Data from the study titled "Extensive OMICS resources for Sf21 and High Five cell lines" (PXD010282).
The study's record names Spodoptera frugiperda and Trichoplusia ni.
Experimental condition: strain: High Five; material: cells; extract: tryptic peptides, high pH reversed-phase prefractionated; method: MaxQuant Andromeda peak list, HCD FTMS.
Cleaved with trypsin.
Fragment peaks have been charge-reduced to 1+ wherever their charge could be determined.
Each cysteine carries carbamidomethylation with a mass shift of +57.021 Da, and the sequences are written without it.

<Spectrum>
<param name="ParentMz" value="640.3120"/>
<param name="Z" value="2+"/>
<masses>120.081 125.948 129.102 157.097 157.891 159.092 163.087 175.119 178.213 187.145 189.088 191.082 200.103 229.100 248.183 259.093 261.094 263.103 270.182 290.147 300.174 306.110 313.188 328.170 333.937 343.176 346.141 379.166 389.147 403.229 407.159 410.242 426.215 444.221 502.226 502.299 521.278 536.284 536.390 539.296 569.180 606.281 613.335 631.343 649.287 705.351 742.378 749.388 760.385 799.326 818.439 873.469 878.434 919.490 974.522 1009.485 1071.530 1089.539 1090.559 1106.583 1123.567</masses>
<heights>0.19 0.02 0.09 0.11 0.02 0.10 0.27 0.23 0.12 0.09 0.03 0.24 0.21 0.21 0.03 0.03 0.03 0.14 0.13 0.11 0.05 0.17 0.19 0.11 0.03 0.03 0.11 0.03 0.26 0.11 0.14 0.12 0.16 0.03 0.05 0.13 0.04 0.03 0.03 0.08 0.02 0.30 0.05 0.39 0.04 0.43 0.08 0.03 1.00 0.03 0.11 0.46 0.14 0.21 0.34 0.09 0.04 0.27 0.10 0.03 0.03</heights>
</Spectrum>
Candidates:
#1 [Carbamyl]-FDTLEEVIDR: 90%
Chemical formula: C55H86N14O21
Mass error: +0.2 ppm
Bond coverage: 9 of 9
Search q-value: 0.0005
Neutral mass: 1278.609 Da
Residues whose order the peaks leave open: none
Fragment ions:
* 120.08 = immonium F
* 163.09 = a1
* 175.12 = y1
* 191.08 = b1
* 259.09 = internal EE
* 290.15 = y2
* 306.11 = b2
* 379.17 = a3
* 389.15 = b3-H2O
* 403.23 = y3
* 407.16 = b3
* 502.23 = b4-H2O
* 502.30 = y4
* 613.34 = y5-H2O
* 631.34 = y5
* 649.29 = b5
* 742.38 = y6-H2O
* 760.39 = y6
* 873.47 = y7
* 974.52 = y8
* 1071.53 = y9-H2O
* 1089.54 = y9